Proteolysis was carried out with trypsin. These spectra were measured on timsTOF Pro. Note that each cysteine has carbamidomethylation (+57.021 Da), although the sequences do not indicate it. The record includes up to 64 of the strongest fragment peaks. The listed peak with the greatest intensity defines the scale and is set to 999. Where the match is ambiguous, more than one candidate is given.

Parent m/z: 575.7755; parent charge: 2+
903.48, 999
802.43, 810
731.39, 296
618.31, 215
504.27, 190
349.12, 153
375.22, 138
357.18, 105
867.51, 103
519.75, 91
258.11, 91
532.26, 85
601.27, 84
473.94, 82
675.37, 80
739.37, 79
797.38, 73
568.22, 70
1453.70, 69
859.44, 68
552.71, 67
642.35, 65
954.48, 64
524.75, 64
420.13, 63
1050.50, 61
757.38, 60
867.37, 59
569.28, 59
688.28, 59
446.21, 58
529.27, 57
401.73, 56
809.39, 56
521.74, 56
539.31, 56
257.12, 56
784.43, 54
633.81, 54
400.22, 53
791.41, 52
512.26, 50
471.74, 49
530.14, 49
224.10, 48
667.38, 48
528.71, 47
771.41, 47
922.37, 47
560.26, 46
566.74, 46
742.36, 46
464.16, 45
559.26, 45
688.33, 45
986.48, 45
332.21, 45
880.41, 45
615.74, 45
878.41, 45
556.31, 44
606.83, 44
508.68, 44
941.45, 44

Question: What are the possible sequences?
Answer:
1. SCTALNEIDK, 0.99

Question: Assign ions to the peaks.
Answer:
  903.48 y8
  802.43 y7
  731.39 y6
  618.31 y5
  504.27 y4
  349.12 b3
  375.22 y3
  357.18 internal LNE
  532.26 y9^2
  446.21 internal CTAL
  784.43 y7-H2O
  400.22 internal TALN

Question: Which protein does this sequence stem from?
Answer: Thioredoxin-like protein 1 (EDS130_LOCUS37728, A0A814IPB2, Adineta ricciae), residues 126 to 135 (shared; other genes: 3).

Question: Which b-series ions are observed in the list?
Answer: b3.